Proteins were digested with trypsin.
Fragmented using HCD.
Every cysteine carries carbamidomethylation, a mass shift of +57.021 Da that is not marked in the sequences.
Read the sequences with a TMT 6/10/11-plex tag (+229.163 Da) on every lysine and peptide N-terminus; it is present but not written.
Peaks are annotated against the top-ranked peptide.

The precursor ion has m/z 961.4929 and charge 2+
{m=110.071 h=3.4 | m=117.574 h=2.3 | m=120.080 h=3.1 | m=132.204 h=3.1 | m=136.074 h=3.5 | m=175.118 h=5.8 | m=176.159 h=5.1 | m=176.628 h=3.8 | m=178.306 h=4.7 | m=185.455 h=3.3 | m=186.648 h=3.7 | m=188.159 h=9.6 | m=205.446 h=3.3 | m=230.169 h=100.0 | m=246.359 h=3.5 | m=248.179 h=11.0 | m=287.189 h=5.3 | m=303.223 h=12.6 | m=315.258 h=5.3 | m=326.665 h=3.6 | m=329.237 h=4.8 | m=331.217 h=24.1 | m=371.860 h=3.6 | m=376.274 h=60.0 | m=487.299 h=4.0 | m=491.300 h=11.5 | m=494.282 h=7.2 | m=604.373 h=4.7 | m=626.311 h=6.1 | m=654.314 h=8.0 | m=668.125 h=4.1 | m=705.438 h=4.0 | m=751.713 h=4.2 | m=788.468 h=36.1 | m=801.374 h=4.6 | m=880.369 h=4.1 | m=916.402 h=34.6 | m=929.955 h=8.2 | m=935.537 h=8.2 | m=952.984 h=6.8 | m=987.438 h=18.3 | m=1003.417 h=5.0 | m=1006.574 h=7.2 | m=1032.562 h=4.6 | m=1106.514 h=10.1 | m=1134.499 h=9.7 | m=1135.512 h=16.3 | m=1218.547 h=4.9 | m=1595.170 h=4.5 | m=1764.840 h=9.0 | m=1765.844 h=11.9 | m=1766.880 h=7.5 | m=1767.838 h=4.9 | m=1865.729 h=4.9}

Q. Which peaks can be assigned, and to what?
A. imm. F = 120.08; imm. Y = 136.07; intact tag = 230.17; a1 = 303.22; b1 = 331.22; y1 = 376.27; y2 = 491.30; b2 = 494.28; a3 = 626.31; b3 = 654.31; y5 = 788.47; b4 = 801.37; b5 = 916.40; y6 = 935.54; parent-NH3++ = 952.98; b6 = 987.44; y7 = 1006.57; a7 = 1106.51; b7 = 1134.50

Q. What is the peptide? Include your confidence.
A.
1. TYCFDAFPSIDK [0.99]

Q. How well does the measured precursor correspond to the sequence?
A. That is an error of +0.8 ppm, since the calculated m/z is 961.4921.

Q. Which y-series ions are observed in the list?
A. y1, y2, y5, y6 and y7.

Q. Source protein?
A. Alpha/beta hydrolase domain-containing protein 17C (ABHD17C, Q6PCB6, Homo sapiens), residues 249 to 260; it is shared, with other genes numbering 1.

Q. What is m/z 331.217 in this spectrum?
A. The identity of the m/z 331.217 peak is b1: the first residue (T), charge 1+.